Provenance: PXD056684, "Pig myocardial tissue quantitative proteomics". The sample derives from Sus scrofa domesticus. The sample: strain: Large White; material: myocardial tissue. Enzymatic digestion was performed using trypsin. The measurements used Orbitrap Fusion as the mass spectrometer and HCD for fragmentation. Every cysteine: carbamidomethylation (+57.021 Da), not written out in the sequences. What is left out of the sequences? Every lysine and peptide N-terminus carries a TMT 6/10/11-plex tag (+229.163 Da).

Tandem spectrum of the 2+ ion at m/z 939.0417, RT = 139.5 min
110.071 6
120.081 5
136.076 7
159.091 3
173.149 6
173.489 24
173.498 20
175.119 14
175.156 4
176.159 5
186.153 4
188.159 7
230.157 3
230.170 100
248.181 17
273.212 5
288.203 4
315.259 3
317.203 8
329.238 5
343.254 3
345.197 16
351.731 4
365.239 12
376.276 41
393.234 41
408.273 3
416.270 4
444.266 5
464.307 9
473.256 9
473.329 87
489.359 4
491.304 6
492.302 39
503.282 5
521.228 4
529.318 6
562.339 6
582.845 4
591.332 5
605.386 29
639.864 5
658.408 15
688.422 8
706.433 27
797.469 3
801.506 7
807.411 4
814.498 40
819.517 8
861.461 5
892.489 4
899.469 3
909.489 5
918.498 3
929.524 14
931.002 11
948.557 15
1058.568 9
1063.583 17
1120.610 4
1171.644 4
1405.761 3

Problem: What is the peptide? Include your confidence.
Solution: {"YVLTIEN[Deamidated]GVGQPK": 0.99}

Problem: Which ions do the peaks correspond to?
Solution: y1 376.276 | y2 473.329 | y4 658.408 | y6 814.498 | y7 929.524 | y8 1058.568 | y9 1171.644 | b1 393.234 | b2 492.302 | b3 605.386 | b4 706.433 | b5 819.517 | b6 948.557 | b7 1063.583 | b8 1120.610 | y6-NH3 797.469 | b4-H2O 688.422 | b5-H2O 801.506 | a1 365.239 | a2 464.307 | imm(Y) 136.076 | intact tag 230.170

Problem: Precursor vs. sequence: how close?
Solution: m/z (calc) = 939.0429; error = -1.2 ppm.

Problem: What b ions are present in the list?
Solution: b1, b2, b3, b4, b5, b6, b7 and b8.

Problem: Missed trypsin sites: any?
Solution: No missed cleavages.